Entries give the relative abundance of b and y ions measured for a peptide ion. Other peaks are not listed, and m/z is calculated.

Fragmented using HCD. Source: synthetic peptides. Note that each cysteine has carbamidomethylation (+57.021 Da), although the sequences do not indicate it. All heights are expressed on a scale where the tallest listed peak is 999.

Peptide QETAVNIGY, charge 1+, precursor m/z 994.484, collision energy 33
182.081  74 y1;
239.103  101 y2;
258.108  999 b2;
352.187  117 y3;
359.156  754 b3;
430.193  951 b4;
466.230  197 y4;
529.262  415 b5;
565.298  22 y5;
643.305  270 b6;
756.389  57 b7;
813.410  120 b8

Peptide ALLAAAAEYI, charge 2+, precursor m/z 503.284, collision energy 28
132.102  999 y1;
185.128  502 b2;
295.165  423 y2;
298.213  212 b3;
440.287  181 b5;
511.324  187 b6;
582.361  215 b7;
711.404  188 b8

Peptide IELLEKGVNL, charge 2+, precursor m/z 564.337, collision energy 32
132.102  54 y1;
243.134  999 b2;
246.145  90 y2;
345.213  4 y3;
356.218  256 b3;
386.732  5 y7 2+;
402.235  9 y4;
443.274  6 y8 2+;
469.302  22 b4;
498.790  2 b9 2+;
507.795  3 y9 2+;
530.330  201 y5;
598.345  19 b5;
659.372  258 y6;
726.440  16 b6;
772.456  287 y7;
783.461  37 b7;
882.529  52 b8;
885.540  442 y8;
996.572  61 b9;
1014.583  124 y9

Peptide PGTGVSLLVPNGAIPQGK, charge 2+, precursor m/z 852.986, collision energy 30
147.113  28 y1;
155.081  30 b2;
204.134  70 y2;
256.129  50 b3;
313.151  118 b4;
332.193  33 y3;
412.219  230 b5;
429.246  999 y4;
499.251  78 b6;
542.330  47 y5;
612.335  113 b7;
670.388  81 y7;
725.419  210 b8;
725.425  210 y15 2+;
824.488  286 b9;
881.484  291 y9;
921.540  8 b10;
980.552  77 y10;
1093.636  42 y11;
1163.642  21 b13;
1206.720  12 y12;
1276.726  38 b14;
1293.753  38 y13

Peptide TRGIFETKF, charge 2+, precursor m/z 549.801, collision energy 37
166.086  125 y1;
258.156  114 b2;
288.169  5 b5 2+;
294.181  238 y2;
315.178  58 b3;
352.690  9 b6 2+;
395.229  65 y3;
403.214  9 b7 2+;
428.262  233 b4;
467.261  28 b8 2+;
524.271  10 y4;
575.330  385 b5;
671.340  10 y5;
704.373  999 b6;
805.420  280 b7;
841.445  4 y7;
933.515  56 b8

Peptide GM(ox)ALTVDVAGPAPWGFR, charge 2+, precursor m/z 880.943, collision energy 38
175.119  418 y1;
205.064  773 b2;
276.101  999 b3;
379.209  226 y3;
444.230  37 y8 2+;
662.341  391 y5;
830.431  449 y7;
887.452  884 y8;
958.489  970 y9;
1057.558  700 y10;
1172.585  719 y11;
1271.653  405 y12;
1372.701  353 y13;
1485.785  40 y14

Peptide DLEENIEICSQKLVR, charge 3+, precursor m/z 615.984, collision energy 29
175.119  244 y1;
229.118  773 b2;
274.187  126 y2;
358.161  218 b3;
387.271  98 y3;
445.747  183 y7 2+;
487.203  33 b4;
502.289  343 y8 2+;
515.366  45 y4;
566.811  663 y9 2+;
623.353  311 y10 2+;
680.374  548 y11 2+;
730.457  180 y6;
744.896  692 y12 2+;
809.417  999 y13 2+;
890.488  509 y7;
1003.572  280 y8;
1132.614  305 y9

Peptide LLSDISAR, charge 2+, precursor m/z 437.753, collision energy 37
175.119  316 y1;
227.175  130 b2;
246.156  56 y2;
333.188  141 y3;
446.272  845 y4;
561.299  147 y5;
648.331  999 y6;
761.415  205 y7

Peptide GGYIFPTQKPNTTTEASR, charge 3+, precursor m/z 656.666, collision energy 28
175.119  65 y1;
278.114  292 b3;
391.198  124 b4;
462.231  34 y4;
538.266  52 b5;
552.786  41 y10 2+;
563.278  24 y5;
616.815  26 y11 2+;
635.319  144 b6;
664.326  31 y6;
667.339  106 y12 2+;
703.359  55 b13 2+;
715.865  999 y13 2+;
789.400  539 y14 2+;
845.942  83 y15 2+;
864.425  24 b8;
879.417  52 y8;
976.469  382 y9;
1104.564  30 y10

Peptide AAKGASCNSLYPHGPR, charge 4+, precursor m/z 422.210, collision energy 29
110.071  48 H immonium;
143.081  67 b2;
175.119  32 y1;
233.630  222 y4 2+;
243.637  11 b6 2+;
272.172  46 y2;
282.156  419 y5 2+;
328.198  31 b4;
329.193  249 y3;
363.688  167 y6 2+;
399.235  125 b5;
420.230  38 y7 2+;
424.190  24 b9 2+;
463.746  70 y8 2+;
466.252  183 y4;
486.267  121 b6;
515.253  9 y14 3+;
520.767  31 y9 2+;
563.305  999 y5;
646.298  47 b7;
726.368  301 y6;
760.341  13 b8;
839.452  59 y7;
926.484  27 y8

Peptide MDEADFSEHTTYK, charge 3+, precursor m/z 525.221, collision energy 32
147.113  455 y1;
247.075  649 b2;
310.176  271 y2;
325.169  67 y5 2+;
376.117  126 b3;
411.224  230 y3;
433.206  250 y7 2+;
506.740  455 y8 2+;
512.271  462 y4;
564.254  475 y9 2+;
599.772  573 y10 2+;
649.330  510 y5;
664.294  270 y11 2+;
721.807  584 y12 2+;
778.373  363 y6;
865.405  999 y7;
1012.473  668 y8;
1127.500  682 y9;
1198.537  425 y10

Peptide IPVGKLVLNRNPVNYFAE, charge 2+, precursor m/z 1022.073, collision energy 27
148.060  29 y1;
211.144  134 b2;
219.098  30 y2;
310.213  74 b3;
366.166  65 y3;
367.234  46 b4;
495.329  212 b5;
529.229  54 y4;
602.880  62 b11 2+;
608.413  179 b6;
643.272  81 y5;
651.406  32 b12 2+;
700.940  181 b13 2+;
707.481  220 b7;
757.962  469 b14 2+;
820.565  122 b8;
838.960  23 y14 2+;
839.494  743 b15 2+;
867.470  141 y15 2+;
913.028  999 b16 2+;
917.005  41 y16 2+;
948.546  883 b17 2+;
953.436  54 y8;
965.531  371 y17 2+;
1090.709  83 b10;
1109.537  64 y9;
1204.752  206 b11;
1223.580  136 y10;
1301.805  16 b12;
1336.664  183 y11;
1400.874  119 b13;
1435.733  120 y12;
1514.917  49 b14;
1548.817  131 y13;
1677.980  22 b15;
1733.933  42 y15;
1833.002  24 y16

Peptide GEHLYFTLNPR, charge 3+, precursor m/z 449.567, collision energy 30
136.589  26 y2 2+;
175.119  189 y1;
187.071  21 b2;
193.611  11 y3 2+;
219.111  14 b4 2+;
250.153  55 y4 2+;
272.172  535 y2;
300.642  8 b5 2+;
300.677  36 y5 2+;
324.130  160 b3;
374.177  14 b6 2+;
386.215  999 y3;
424.701  60 b7 2+;
437.214  232 b4;
481.243  12 b8 2+;
499.299  764 y4;
538.264  29 b9 2+;
580.814  12 y9 2+;
586.790  10 b10 2+;
747.346  157 b6;
848.394  148 b7;
961.478  14 b8